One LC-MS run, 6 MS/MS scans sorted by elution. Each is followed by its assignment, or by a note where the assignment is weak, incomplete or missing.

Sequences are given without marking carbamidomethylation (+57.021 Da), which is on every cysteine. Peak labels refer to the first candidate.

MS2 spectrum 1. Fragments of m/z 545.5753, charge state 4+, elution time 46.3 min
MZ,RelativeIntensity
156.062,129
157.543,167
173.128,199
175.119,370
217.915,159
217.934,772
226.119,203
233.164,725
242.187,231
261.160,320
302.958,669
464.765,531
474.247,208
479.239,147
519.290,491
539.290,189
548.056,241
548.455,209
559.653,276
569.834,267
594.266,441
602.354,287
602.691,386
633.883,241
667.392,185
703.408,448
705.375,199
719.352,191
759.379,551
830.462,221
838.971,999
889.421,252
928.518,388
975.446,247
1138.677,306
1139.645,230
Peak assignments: 175.119: y1, 226.119: internal PQ, 233.164: a2, 242.187: internal IK, 261.160: b2, 464.765: y8++, 519.290: y4, 559.653: y15+++, 569.834: y10++, 602.354: y16+++, 602.691: y16+++ iso1, 633.883: y11++, 703.408: y6, 830.462: y15-NH3++, 838.971: y15++, 928.518: y8
Sequence: IFIKPNAQKPLPQALSKER selected as M+1 (prob. 0.99)

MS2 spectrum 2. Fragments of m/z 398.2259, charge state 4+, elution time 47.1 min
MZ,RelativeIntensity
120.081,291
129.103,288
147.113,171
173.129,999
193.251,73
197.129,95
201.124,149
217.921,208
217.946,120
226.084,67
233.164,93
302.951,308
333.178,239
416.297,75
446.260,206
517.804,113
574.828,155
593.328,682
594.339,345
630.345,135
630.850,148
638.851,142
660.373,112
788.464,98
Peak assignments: 120.081: immonium F, 129.103: y1-H2O, 147.113: y1, 416.297: y3, 517.804: y8++, 574.828: y9++, 630.345: y10-NH3++, 630.850: y10-NH3++ iso1, 638.851: y10++, 660.373: y5, 788.464: y6
Sequence: AQLQNFVKEDLRK selected as M+1 (prob. 0.99)

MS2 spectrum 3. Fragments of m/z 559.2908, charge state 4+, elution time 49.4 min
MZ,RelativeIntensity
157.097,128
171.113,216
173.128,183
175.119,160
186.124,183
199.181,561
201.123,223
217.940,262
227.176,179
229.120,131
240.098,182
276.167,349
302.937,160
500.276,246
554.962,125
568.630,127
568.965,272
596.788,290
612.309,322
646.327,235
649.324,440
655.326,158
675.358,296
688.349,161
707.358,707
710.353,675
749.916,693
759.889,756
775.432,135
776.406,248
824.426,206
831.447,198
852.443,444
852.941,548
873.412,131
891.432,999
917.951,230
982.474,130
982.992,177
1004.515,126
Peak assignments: 157.097: internal GV, 171.113: b2, 175.119: y1, 186.124: internal GK, 201.123: internal VE-CO, 229.120: internal VE, 276.167: y2, 568.630: y14+++, 568.965: y14+++ iso1, 596.788: y9++, 612.309: y15+++, 646.327: y10++, 655.326: y16+++, 675.358: y5, 688.349: y17+++, 707.358: y18+++, 710.353: y11++, 759.889: y12++, 852.443: y14++, 852.941: y14++ iso1, 917.951: y15++, 982.474: y16++
Sequence: LGVEMGKVQVYQEPNRETR selected as M+1 (prob. 0.99)

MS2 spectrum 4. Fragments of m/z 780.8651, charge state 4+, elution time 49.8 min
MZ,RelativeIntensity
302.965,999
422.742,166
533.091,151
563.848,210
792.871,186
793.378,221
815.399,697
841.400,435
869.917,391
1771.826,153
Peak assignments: 792.871: y15++, 793.378: y15++ iso1, 815.399: y8, 841.400: y16++, 869.917: y17++
Sequence: SPLKNDKDGMMYGPPVGTYHDPSAQEAGR selected as M+2 (prob. 0.55)

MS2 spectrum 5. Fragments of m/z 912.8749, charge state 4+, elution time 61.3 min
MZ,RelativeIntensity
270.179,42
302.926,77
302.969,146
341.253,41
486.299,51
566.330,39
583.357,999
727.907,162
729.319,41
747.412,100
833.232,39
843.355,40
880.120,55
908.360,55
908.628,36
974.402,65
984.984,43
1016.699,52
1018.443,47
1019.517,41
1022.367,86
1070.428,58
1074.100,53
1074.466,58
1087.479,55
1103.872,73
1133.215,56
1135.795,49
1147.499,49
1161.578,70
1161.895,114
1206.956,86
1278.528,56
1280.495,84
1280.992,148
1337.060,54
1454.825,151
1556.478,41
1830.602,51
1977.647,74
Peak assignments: 486.299: y4, 566.330: y5-NH3, 583.357: y5, 729.319: b7, 843.355: b8, 974.402: b9, 1018.443: y8, 1087.479: b10, 1147.499: y9, 1206.956: y19++, 1278.528: y10, 1280.495: y20++, 1280.992: y20++ iso1, 1337.060: y21++
Sequence: DQGKNADNMLFCDSCDRGFHMECCDPPLTR selected as M+2 (prob. 0.90)

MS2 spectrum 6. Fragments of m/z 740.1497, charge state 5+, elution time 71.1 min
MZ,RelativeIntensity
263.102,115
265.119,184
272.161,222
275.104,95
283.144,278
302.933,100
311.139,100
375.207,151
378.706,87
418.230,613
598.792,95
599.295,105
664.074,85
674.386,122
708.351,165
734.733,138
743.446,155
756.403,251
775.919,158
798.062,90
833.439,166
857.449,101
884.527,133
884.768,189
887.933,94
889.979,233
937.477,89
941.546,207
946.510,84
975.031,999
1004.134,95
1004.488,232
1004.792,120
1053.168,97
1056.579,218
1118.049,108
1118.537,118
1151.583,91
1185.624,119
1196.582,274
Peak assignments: 418.230: y4, 798.062: y21+++, 884.768: y23+++, 887.933: y16++, 937.477: y17++, 1004.134: y26+++, 1053.168: y27+++, 1196.582: y21++
Sequence: IDFYFDENPYFENKVLSKEFHLNESGDPSSK selected as M+1 (prob. 0.55)

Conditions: Sample: Homo sapiens. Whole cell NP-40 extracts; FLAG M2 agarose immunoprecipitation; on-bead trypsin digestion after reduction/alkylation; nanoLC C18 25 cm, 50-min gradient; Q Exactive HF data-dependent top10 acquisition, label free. The sample: strain: HEK293; material: cells; extract: FLAG immunoprecipitation. Digested with trypsin. Recorded with HCD fragmentation (instrument: Q Exactive HF).